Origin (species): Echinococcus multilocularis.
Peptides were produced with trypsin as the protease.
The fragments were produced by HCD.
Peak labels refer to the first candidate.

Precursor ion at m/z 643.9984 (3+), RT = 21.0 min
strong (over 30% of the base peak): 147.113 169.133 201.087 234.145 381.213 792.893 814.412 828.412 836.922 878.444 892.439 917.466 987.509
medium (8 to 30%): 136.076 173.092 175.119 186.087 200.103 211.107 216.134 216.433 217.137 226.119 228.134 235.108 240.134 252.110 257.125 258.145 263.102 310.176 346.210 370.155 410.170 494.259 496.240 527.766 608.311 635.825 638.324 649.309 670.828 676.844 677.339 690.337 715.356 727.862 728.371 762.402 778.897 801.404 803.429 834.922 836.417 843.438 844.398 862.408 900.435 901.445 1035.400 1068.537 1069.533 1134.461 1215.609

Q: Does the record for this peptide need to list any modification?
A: No reportable modification.

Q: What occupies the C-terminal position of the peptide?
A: K (lysine).

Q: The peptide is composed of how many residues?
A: 16 residues long.

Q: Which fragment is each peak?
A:
147.113  y1 +K
346.210  y3 +AQ
987.509  y8
494.259  y8^2+
608.311  y10^2+ +EV
843.438  y14^2+
715.356  b6
844.398  b7 +E
728.371  b12^2+
792.893  b13^2+ +E
828.412  b14^2+ +A
892.439  b15^2+ +Q
258.145  y2-17
834.922  y14-17^2+
900.435  y15-17^2+
217.137  a2
638.324  p-17^3+
173.092  internal EA-28
200.103  internal AQ
201.087  internal EA
228.134  internal VQ

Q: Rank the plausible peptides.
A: LMAQRDEVQREVEAQK
Probability correct: 0.99
Other contenders: n/a